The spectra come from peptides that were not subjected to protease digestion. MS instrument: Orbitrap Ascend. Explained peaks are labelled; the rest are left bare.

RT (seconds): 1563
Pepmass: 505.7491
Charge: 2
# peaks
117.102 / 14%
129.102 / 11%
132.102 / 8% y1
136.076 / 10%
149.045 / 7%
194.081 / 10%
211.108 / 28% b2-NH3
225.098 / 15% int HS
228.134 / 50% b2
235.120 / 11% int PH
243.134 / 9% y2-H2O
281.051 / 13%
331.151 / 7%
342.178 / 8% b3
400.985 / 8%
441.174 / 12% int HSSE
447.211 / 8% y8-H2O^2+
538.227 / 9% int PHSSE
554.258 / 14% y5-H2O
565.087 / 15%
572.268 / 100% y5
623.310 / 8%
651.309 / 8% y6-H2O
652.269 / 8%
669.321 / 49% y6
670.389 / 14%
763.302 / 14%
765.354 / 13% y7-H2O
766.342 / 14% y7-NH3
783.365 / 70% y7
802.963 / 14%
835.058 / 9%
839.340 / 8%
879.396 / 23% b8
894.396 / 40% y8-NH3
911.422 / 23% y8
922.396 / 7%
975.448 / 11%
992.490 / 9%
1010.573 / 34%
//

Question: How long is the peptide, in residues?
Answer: Its length is 9 residues.

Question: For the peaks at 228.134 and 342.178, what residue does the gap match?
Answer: A gap of 114.044 fits asparagine (N), residue mass 114.043.

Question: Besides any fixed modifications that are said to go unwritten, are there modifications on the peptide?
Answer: Nope.

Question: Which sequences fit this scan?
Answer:
1) VQNPHSSEL (prob. 99%)

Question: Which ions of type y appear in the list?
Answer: y1, y5, y6, y7 and y8.